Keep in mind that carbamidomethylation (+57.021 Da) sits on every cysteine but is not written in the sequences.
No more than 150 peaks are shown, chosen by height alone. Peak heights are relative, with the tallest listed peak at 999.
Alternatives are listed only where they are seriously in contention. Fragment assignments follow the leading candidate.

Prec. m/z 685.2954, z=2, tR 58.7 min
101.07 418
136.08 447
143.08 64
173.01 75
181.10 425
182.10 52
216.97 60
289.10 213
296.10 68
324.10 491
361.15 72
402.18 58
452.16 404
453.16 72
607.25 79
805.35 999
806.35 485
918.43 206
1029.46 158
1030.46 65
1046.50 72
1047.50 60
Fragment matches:
- imm(Q), 101.07
- imm(Y), 136.08
- int. CQ, 289.10
- a2, 296.10
- b2, 324.10
- int. CQL, 402.18
- b3, 452.16
- b3 isotope, 453.16
- y5, 607.25
- y7, 805.35
- y7 isotope, 806.35
- y8, 918.43
- y9-NH3, 1029.46
- y9-NH3 isotope, 1030.46
- y9, 1046.50
- y9 isotope, 1047.50
Putative peptide: YCQLPTGECNK
Conf.: 90%
Mods: only the fixed ones; Formula: C56H88N16O20S2; Monoisotopic mass: 1368.5802 Da; Error: -2.9 ppm; Explained intensity: 85%; Bonds covered: 4 of 10; Stretches of unproven order: Y1-C2, P5-T6, G7-K11

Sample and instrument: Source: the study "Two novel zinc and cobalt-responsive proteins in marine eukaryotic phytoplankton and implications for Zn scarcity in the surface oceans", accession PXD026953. Experimental condition: organism: Thalassiosira pseudonana; strain: CCMP1335; material: whole cells; treatment: zinc added (no cobalt); time: log phase; medium: EDTA-buffered trace metal seawater medium. Enzyme used for proteolysis: trypsin. Note that the instrument was Q Exactive.